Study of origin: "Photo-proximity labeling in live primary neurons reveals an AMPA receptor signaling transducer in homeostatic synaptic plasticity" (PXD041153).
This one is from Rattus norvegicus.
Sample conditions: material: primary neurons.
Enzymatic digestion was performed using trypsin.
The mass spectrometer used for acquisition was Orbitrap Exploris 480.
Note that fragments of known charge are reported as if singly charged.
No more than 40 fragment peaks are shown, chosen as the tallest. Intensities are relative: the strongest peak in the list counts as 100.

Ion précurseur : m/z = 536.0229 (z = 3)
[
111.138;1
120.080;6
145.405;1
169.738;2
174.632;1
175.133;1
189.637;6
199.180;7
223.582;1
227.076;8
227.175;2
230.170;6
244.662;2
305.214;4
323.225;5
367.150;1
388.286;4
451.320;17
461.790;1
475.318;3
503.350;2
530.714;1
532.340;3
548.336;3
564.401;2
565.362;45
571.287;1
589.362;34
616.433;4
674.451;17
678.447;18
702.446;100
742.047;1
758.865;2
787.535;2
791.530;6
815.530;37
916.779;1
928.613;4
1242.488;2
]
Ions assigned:
451.320,y(1) +K(+304.21)
565.362,y(2) +N
678.447,y(3) +I
791.530,y(4) +L
475.318,b(2) +(+304.21)-GL
532.340,b(3) +G
589.362,b(4) +G
702.446,b(5) +L
815.530,b(6) +I
928.613,b(7) +L
548.336,y(2)-NH3
674.451,a(5)
787.535,a(6)
199.180,int. LI-CO
227.175,int. LI
305.214,whole tag
Leading candidate: (+304.21)-GLGGLILINK(+304.21) (prob. 99%)
Formula: C62[13C]14H134N14[15N]4O18
Monoisotopic mass: 1605.0475 Da
From protein: Isoaspartyl peptidase/L-asparaginase (Asrgl1, Q8VI04)
Residues: 284-293
Order not fixed by the main ion series: G1-L2